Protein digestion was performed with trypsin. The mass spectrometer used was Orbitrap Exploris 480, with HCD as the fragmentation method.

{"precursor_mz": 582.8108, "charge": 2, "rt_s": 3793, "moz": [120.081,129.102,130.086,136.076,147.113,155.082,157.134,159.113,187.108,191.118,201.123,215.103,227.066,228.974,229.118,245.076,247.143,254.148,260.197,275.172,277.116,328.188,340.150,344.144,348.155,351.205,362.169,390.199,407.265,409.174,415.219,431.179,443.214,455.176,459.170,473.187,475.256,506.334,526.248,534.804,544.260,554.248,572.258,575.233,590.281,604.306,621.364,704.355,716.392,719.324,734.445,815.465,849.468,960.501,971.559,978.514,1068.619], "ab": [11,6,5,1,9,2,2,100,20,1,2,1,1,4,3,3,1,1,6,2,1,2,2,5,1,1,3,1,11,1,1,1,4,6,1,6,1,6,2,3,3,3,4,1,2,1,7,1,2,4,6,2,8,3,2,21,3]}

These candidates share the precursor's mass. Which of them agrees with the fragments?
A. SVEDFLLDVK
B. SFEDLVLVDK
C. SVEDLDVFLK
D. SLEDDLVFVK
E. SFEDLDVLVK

Option C: SVEDLDVFLK. Ion types: b and y; matched: 6 for A, 1 for B, 11 for C, 2 for D and 1 for E.

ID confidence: 99%
Interpreted peaks: 120.081 = imm F | 129.102 = y1-H2O | 130.086 = y1-NH3 | 147.113 = y1 | 159.113 = a2 | 187.108 = b2 | 201.123 = int. VE-CO | 215.103 = int. DV | 227.066 = int. ED-H2O | 229.118 = int. VE | 245.076 = int. ED | 247.143 = int. VF | 260.197 = y2 | 328.188 = int. LDV | 344.144 = int. VED | 362.169 = int. DVF | 407.265 = y3 | 431.179 = b4 | 443.214 = int. DLDV | 473.187 = int. EDLD | 475.256 = int. LDVF | 506.334 = y4 | 526.248 = b5-H2O | 544.260 = b5 | 621.364 = y5 | 734.445 = y6 | 849.468 = y7 | 960.501 = y8-H2O | 978.514 = y8